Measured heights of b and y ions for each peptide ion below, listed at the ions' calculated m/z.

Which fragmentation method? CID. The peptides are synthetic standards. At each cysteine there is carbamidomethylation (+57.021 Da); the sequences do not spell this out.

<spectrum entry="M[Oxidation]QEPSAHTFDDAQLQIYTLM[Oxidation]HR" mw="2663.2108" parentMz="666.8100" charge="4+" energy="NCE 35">
<mz_array>225.120 230.110 276.101 312.178 317.169 337.176 397.550 399.166 405.144 418.708 440.236 449.690 459.213 475.250 502.197 502.257 523.224 539.279 572.297 580.737 589.229 589.623 595.821 623.305 638.251 659.850 660.266 673.345 673.770 695.369 721.681 737.799 752.882 754.032 794.341 797.046 797.325 810.396 830.707 836.408 839.732 858.370 883.930 898.372 914.912 934.454 949.492 996.444 1002.983 1038.502 1045.441 1077.551 1103.510 1130.544 1177.027 1190.635 1245.557 1275.495 1389.731 1587.674 1991.880</mz_array>
<intensity_array>10 6 56 28 3 8 19 40 108 45 21 42 59 70 34 34 31 44 86 92 47 33 110 131 135 32 95 85 85 47 65 112 78 999 121 330 330 108 44 212 42 177 85 47 52 123 90 20 30 6 3 32 10 2 1 3 3 2 2 1 2</intensity_array>
<ion>"y5+++" "y3++" "b2" "y2" "y7+++" "y5++" "y9+++" "b7++" "b3" "y6++" "y10+++" "b8++" "y3" "y7++" "b4" "y12+++" "b9++" "y8++" "y4" "b10++" "b5" "y14+++" "y9++" "y15+++" "b11++" "y10++" "b6" "y5" "b12++" "y11++" "y18+++" "b13++" "y12++" "y19+++" "b14++" "y20+++" "b7" "y13++" "b21+++" "y6" "y21+++" "b15++" "y14++" "b8" "b16++" "y15++" "y7" "b17++" "y16++" "y17++" "b9" "y8" "b19++" "y19++" "b20++" "y9" "b21++" "b11" "y11" "b14" "b17"</ion>
</spectrum>

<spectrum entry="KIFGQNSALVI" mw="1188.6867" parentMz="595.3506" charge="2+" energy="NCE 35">
<mz_array>231.170 242.186 287.671 344.254 389.255 415.292 423.727 446.276 480.269 502.324 529.803 574.335 616.366 688.378 744.425 775.410 801.446 846.447 948.515 959.531 1058.599 1061.599</mz_array>
<intensity_array>167 16 1 26 29 16 14 20 170 15 999 90 18 20 5 14 31 71 31 514 62 1</intensity_array>
<ion>"y2" "b2" "b5++" "y3" "b3" "y4" "b8++" "b4" "b9++" "y5" "b10++" "b5" "y6" "b6" "y7" "b7" "y8" "b8" "y9" "b9" "b10" "y10"</ion>
</spectrum>

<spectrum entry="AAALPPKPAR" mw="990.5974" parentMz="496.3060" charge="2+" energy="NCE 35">
<mz_array>143.081 175.119 214.119 246.156 284.682 325.205 327.203 333.208 343.209 389.750 409.250 424.255 425.269 471.304 521.308 568.357 649.403 665.409 746.456 778.493 817.493 849.531 920.568</mz_array>
<intensity_array>20 36 261 19 61 19 118 691 48 99 25 56 103 25 7 135 55 999 18 26 34 12 2</intensity_array>
<ion>"b2" "y1" "b3" "y2" "y5++" "b7++" "b4" "y6++" "y3" "y7++" "b9++" "b5" "y8++" "y4" "b6" "y5" "b7" "y6" "b8" "y7" "b9" "y8" "y9"</ion>
</spectrum>

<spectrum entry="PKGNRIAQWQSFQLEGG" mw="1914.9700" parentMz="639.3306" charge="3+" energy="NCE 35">
<mz_array>199.113 226.155 262.103 277.164 283.176 333.706 369.224 375.187 397.219 433.254 503.246 526.293 633.839 650.314 666.405 707.373 737.346 737.442 760.386 771.402 817.408 827.944 845.918 865.405 865.500 892.466 920.976 1051.484 1051.580 1179.543 1179.638 1250.580 1363.664 1413.739 1541.797</mz_array>
<intensity_array>2 8 24 6 3 5 13 27 7 39 43 48 2 6 4 167 23 23 7 814 5 911 11 25 25 999 16 12 12 3 3 1 1 1 1</intensity_array>
<ion>"b4++" "b2" "y3" "b5++" "b3" "b6++" "b7++" "y4" "b4" "b8++" "y5" "b9++" "b11++" "y6" "b6" "b12++" "y7" "b7" "y13++" "b13++" "y14++" "b14++" "y15++" "y8" "b8" "b15++" "b16++" "y9" "b9" "y10" "b10" "y11" "y12" "b12" "b13"</ion>
</spectrum>

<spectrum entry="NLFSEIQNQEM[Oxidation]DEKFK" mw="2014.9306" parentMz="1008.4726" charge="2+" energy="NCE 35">
<mz_array>294.181 375.203 422.276 462.235 535.745 551.319 591.277 656.796 666.346 704.361 713.338 777.859 813.381 821.375 832.420 861.886 894.909 935.420 942.424 946.463 951.451 1070.482 1074.521 1184.525 1203.564 1312.584 1350.599 1425.668 1465.626 1554.710 1594.669 1641.742 1722.764 1788.811 1869.832 1901.895</mz_array>
<intensity_array>76 307 157 47 10 484 180 25 219 310 118 139 373 511 161 29 997 124 457 200 184 276 138 999 200 870 81 681 314 231 231 456 156 122 83 1</intensity_array>
<ion>"y2" "b3" "y3" "b4" "y8++" "y4" "b5" "y10++" "y5" "b6" "y11++" "y12++" "y6" "y13++" "b7" "b14++" "y14++" "b15++" "y7" "b8" "y15++" "y8" "b9" "y9" "b10" "y10" "b11" "y11" "b12" "y12" "b13" "y13" "b14" "y14" "b15" "y15"</ion>
</spectrum>

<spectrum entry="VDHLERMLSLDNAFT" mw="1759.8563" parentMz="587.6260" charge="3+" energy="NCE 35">
<mz_array>215.103 233.126 267.134 338.171 352.162 375.698 441.219 452.214 465.246 497.761 541.277 567.241 584.295 594.288 597.819 648.816 655.332 680.325 705.358 712.354 747.872 750.389 773.888 821.406 831.401 880.441 881.430 994.514 1081.546 1194.630 1309.657</mz_array>
<intensity_array>8 13 30 3 22 19 35 16 79 130 101 29 3 6 20 14 64 4 5 78 693 45 13 999 9 4 12 13 2 3 1</intensity_array>
<ion>"b2" "b4++" "y2" "y3" "b3" "b6++" "b7++" "y4" "b4" "b8++" "b9++" "y5" "y10++" "b5" "b10++" "y11++" "b11++" "y6" "y12++" "b12++" "b13++" "b6" "y13++" "b14++" "y14++" "y8" "b7" "b8" "b9" "b10" "b11"</ion>
</spectrum>

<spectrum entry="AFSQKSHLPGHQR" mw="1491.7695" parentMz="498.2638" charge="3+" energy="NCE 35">
<mz_array>152.092 175.119 219.113 220.622 249.133 297.659 303.178 306.145 325.169 354.201 393.698 422.730 434.203 440.236 450.240 466.246 498.767 527.277 530.294 562.298 594.311 594.323 637.839 649.330 659.836 707.395 711.373 786.389 844.454 899.473 931.486 1053.548</mz_array>
<intensity_array>1 20 63 42 10 537 23 20 1 90 167 9 12 75 382 68 1 13 56 7 999 999 570 10 8 53 17 123 4 222 2 2</intensity_array>
<ion>"y2++" "y1" "b2" "y3++" "y4++" "y5++" "y2" "b3" "b6++" "y6++" "b7++" "y7++" "b4" "y3" "b8++" "y8++" "b9++" "b10++" "y9++" "b5" "y5" "y10++" "y11++" "b6" "b12++" "y6" "y12++" "b7" "y7" "b8" "y8" "b10"</ion>
</spectrum>

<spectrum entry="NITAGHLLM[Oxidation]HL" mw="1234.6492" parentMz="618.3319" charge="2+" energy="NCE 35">
<mz_array>228.134 269.161 297.653 329.182 354.195 390.215 400.219 416.196 418.726 454.245 457.241 484.255 504.768 529.280 552.785 594.299 642.364 707.383 779.423 820.468 836.445 907.482 967.503 1008.530 1104.562 1121.614</mz_array>
<intensity_array>148 126 2 66 6 28 17 121 60 56 35 26 999 205 595 148 129 152 152 180 430 329 338 710 20 2</intensity_array>
<ion>"b2" "y2" "b6++" "b3" "b7++" "y6++" "b4" "y3" "y7++" "y8++" "b5" "b9++" "y9++" "y4" "b10++" "b6" "y5" "b7" "y6" "b8" "y7" "y8" "b9" "y9" "b10" "y10"</ion>
</spectrum>

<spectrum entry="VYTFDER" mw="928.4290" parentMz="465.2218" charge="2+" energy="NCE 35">
<mz_array>175.119 263.139 304.162 334.156 364.187 415.688 419.188 511.255 566.257 626.282 667.305 755.325 830.368</mz_array>
<intensity_array>9 300 135 18 93 17 39 10 127 96 999 4 42</intensity_array>
<ion>"y1" "b2" "y2" "y5++" "b3" "y6++" "y3" "b4" "y4" "b5" "y5" "b6" "y6"</ion>
</spectrum>

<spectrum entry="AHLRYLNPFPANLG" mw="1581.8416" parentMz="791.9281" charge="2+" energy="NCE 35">
<mz_array>303.166 322.187 374.203 471.256 478.288 483.269 556.804 605.330 618.325 631.338 640.849 641.352 687.880 697.870 715.377 754.412 754.436 756.410 829.420 868.479 942.504 965.532 1105.568 1112.600 1209.653 1261.669 1280.690 1374.753 1394.733</mz_array>
<intensity_array>7 8 2 206 19 16 57 35 64 30 88 88 16 211 309 999 999 69 123 340 23 26 16 430 10 17 22 36 4</intensity_array>
<ion>"y3" "b3" "y4" "y5" "b4" "b8++" "b9++" "b10++" "y6" "y11++" "b11++" "b5" "y12++" "b12++" "y7" "b13++" "b6" "y13++" "y8" "b7" "y9" "b8" "y10" "b9" "b10" "y11" "b11" "y12" "b12"</ion>
</spectrum>

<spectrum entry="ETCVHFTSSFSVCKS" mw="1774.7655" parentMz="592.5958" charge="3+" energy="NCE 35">
<mz_array>231.098 234.145 247.126 290.642 314.131 364.176 391.128 394.175 407.692 438.189 451.208 481.705 490.197 493.244 501.732 525.221 575.266 598.756 627.255 642.272 643.795 691.806 693.330 727.344 771.821 773.345 774.324 814.376 823.869 835.869 875.372 901.408 962.404 1002.456 1049.436 1149.525 1196.504 1382.604</mz_array>
<intensity_array>32 82 36 115 18 312 45 531 202 54 197 36 61 722 94 119 999 19 36 50 237 42 120 374 60 265 71 174 31 173 12 171 17 25 13 3 7 4</intensity_array>
<ion>"b2" "y2" "y4++" "y5++" "b5++" "y6++" "b3" "y3" "y7++" "b7++" "y8++" "b8++" "b4" "y4" "y9++" "b9++" "y10++" "b10++" "b5" "b11++" "y11++" "b12++" "y12++" "y6" "b13++" "y13++" "b6" "y7" "y14++" "b14++" "b7" "y8" "b8" "y9" "b9" "y10" "b10" "b12"</ion>
</spectrum>

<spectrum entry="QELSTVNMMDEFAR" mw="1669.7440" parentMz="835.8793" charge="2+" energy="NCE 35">
<mz_array>246.156 258.108 371.193 393.224 458.225 507.213 522.267 556.747 559.272 607.271 637.294 650.787 658.341 707.329 768.334 772.384 899.375 903.424 1013.418 1034.464 1112.486 1149.491 1213.534 1278.534 1300.566 1413.650 1425.603 1496.640 1542.693</mz_array>
<intensity_array>12 23 64 56 18 23 147 7 21 14 290 47 99 78 288 58 187 15 999 106 220 47 186 25 219 150 16 27 2</intensity_array>
<ion>"y2" "b2" "b3" "y3" "b4" "y8++" "y4" "y9++" "b5" "y10++" "y5" "y11++" "b6" "y12++" "y6" "b7" "y7" "b8" "y8" "b9" "y9" "b10" "y10" "b11" "y11" "y12" "b12" "b13" "y13"</ion>
</spectrum>

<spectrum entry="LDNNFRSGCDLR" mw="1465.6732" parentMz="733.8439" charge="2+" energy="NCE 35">
<mz_array>229.118 288.203 343.161 403.230 424.206 432.211 457.204 505.745 562.767 563.261 590.246 604.273 619.788 677.302 707.314 760.374 847.406 863.415 904.427 1010.484 1064.458 1179.485 1292.569</mz_array>
<intensity_array>7 541 5 9 5 3 9 11 6 5 17 19 734 18 67 19 10 4 4 2 12 999 38</intensity_array>
<ion>"b2" "y2" "b3" "y3" "b7++" "y7++" "b4" "y8++" "y9++" "y4" "b10++" "b5" "y10++" "y11++" "y6" "b6" "b7" "y7" "b8" "y8" "b9" "b10" "b11"</ion>
</spectrum>

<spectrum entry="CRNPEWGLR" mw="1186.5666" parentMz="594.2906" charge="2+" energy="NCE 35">
<mz_array>175.119 266.156 288.203 317.139 329.142 345.224 379.203 422.182 431.182 436.225 450.693 507.235 514.275 528.235 531.304 657.277 660.346 757.399 843.357 871.442 900.378 1013.462 1027.543</mz_array>
<intensity_array>108 20 27 135 44 76 33 25 236 38 69 86 154 85 999 808 40 731 134 431 149 230 2</intensity_array>
<ion>"y1" "y4++" "y2" "b2" "b5++" "y3" "y6++" "b6++" "b3" "y7++" "b7++" "b8++" "y8++" "b4" "y4" "b5" "y5" "y6" "b6" "y7" "b7" "b8" "y8"</ion>
</spectrum>